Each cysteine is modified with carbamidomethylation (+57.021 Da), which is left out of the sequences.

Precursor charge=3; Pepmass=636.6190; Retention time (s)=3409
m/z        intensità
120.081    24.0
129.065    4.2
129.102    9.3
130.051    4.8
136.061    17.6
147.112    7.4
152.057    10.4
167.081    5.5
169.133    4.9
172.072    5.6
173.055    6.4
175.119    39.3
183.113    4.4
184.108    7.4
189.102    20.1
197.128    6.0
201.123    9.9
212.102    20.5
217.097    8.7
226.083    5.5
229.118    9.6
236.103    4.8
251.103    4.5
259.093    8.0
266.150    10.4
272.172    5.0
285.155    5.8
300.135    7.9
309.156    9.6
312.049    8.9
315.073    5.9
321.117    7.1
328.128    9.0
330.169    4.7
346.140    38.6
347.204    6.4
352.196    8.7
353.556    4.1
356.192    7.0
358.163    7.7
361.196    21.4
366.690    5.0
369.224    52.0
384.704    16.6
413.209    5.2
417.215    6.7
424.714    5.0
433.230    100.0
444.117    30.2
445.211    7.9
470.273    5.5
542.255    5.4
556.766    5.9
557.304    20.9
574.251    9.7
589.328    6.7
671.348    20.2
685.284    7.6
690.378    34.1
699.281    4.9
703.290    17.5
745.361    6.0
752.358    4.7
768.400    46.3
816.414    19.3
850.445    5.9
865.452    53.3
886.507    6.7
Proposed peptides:
- S[Phospho]FEVEEIEPPNSTPPR, 0.99
Molecular formula: C80H123N20O32P
Theoretical neutral mass: 1906.8350 Da
Bond coverage: 10 of 15
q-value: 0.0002
Protein match: Septin-9 (Septin9, Q80UG5)
Position in protein: 30-45
Taxon: Mus musculus
Peak annotations: imm(F) = 120.081; y1+ = 175.119; internal PN-CO = 184.108; internal EV-CO = 201.123; internal PN = 212.102; b2-H3PO4+ = 217.097; internal EV = 229.118; internal EE = 259.093; y2+ = 272.172; internal PPN = 309.156; b2+ = 315.073; b3-H3PO4+ = 346.140; y3-NH3+ = 352.196; internal EVE = 358.163; y3+ = 369.224; y7++ = 384.704; y8-NH3++ = 424.714; y8++ = 433.230; b3+ = 444.117; b4-H3PO4+ = 445.211; y4+ = 470.273; y5+ = 557.304; b5-H3PO4+ = 574.251; y6+ = 671.348; b6-H3PO4+ = 703.290; y7+ = 768.400; y8+ = 865.452

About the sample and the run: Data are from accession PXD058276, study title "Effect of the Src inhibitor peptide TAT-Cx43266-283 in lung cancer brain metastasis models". Species of origin: Mus musculus. The sample: extract: phosphopeptides (titanium dioxide enrichment). Digested with trypsin. The spectra were recorded on Q Exactive.